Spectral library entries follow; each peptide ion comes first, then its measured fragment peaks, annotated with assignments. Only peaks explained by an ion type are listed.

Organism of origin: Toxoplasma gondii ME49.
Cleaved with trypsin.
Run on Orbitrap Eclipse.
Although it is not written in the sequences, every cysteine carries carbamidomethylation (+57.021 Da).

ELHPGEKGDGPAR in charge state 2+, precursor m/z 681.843
(983.490,1000) (y10+);(672.839,576) (prec-H2O++);
(380.194,368) (b3+);(400.231,303) (y4+);
(560.780,274) (y11++);(492.250,226) (y10++);
(110.071,202) (imm. H);(362.182,138) (b3-H2O+);
(963.457,126) (b9+);(551.773,96) (y11-H2O++);
(886.435,94) (y9+);(617.318,64) (y12++);
(700.375,57) (y7+);(235.119,47) (int. HP);
(945.438,45) (b9-H2O+);(251.150,37) (int. LH);
(572.280,37) (y6+);(965.474,36) (y10-H2O+);
(215.141,27) (a2+)
Estimated confidence: confident

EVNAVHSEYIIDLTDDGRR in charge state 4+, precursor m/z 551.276
(530.773,1000) (y9++);(776.882,821) (y13++);
(474.230,802) (y8++);(416.716,729) (y7++);
(563.944,556) (y14+++);(845.412,539) (y14++);
(201.122,462) (a2+);(1011.448,314) (b9-H2O+);
(136.075,286) (imm. Y);(848.389,252) (b8-H2O+);
(252.137,237) (y4++);(110.070,223) (imm. H);
(587.315,218) (y10++);(194.623,212) (y3++);
(658.659,211) (y17+++);(325.150,208) (b3-H2O+);
(668.844,192) (y11++);(175.118,182) (y1+);
(733.366,165) (y12++);(702.318,143) (y6-NH3+);
(186.087,142) (int. NA);(388.241,140) (y3+);
(360.173,138) (y6++);(620.648,130) (y16+++);
(836.410,113) (y14-H2O++);(930.431,107) (y8-NH3+);
(211.107,101) (b2-H2O+);(767.880,100) (y13-H2O++);
(600.289,95) (y5-H2O+);(1124.536,87) (b10-H2O+);
(632.314,86) (b6-H2O+);(894.948,86) (y15++);
(229.118,83) (b2+);(285.154,82) (int. VNA);
(485.256,82) (y4-H2O+);(517.204,75) (int. HSEY);
(158.092,66) (y1-NH3+);(815.391,65) (y7-NH3+);
(396.188,65) (b4-H2O+);(237.134,64) (int. VH);
(633.298,64) (b6-NH3+);(354.141,63) (int. HSE);
(486.243,60) (y4-NH3+);(503.269,54) (y4+);
(596.967,52) (y15+++)
Estimated confidence: confident

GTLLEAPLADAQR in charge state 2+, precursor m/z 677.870
(770.416,1000) (y7+);(841.453,595) (y8+);
(970.495,532) (y9+);(254.150,288) (b3-H2O+);
(244.165,190) (a3+);(1083.579,175) (y10+);
(374.215,150) (y3+);(272.160,88) (b3+);
(560.279,78) (y5+);(175.118,73) (y1+);
(243.133,63) (int. LE);(385.711,58) (y7++);
(199.180,56) (int. LL-CO);(952.476,47) (y9-H2O+);
(227.176,46) (int. LL);(421.228,35) (y8++);
(356.220,33) (int. LLE);(185.128,30) (int. LA);
(753.390,28) (y7-NH3+);(314.170,28) (int. LEA);
(215.140,27) (int. TL);(496.271,26) (b5-H2O+);
(282.179,25) (int. APL);(157.134,24) (int. LA-CO);
(489.243,24) (y4+);(187.144,23) (int. TL-CO)
Estimated confidence: confident

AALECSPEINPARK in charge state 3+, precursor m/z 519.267
(924.525,1000) (y8+);(650.821,658) (y11++);
(471.305,646) (y4+);(462.769,633) (y8++);
(586.302,571) (y10++);(641.815,512) (y11-H2O++);
(585.349,420) (y5+);(506.284,376) (y9++);
(1011.562,335) (y9+);(707.363,321) (y12++);
(115.086,283) (a2+);(698.431,246) (y6+);
(129.102,199) (y1-H2O+);(568.326,194) (y5-NH3+);
(143.081,188) (b2+);(147.113,126) (y1+);
(256.168,126) (b3+);(577.296,123) (y10-H2O++);
(474.170,103) (int. ECSP);(1171.584,100) (y10+);
(133.043,71) (imm. C(cam))
Estimated confidence: confident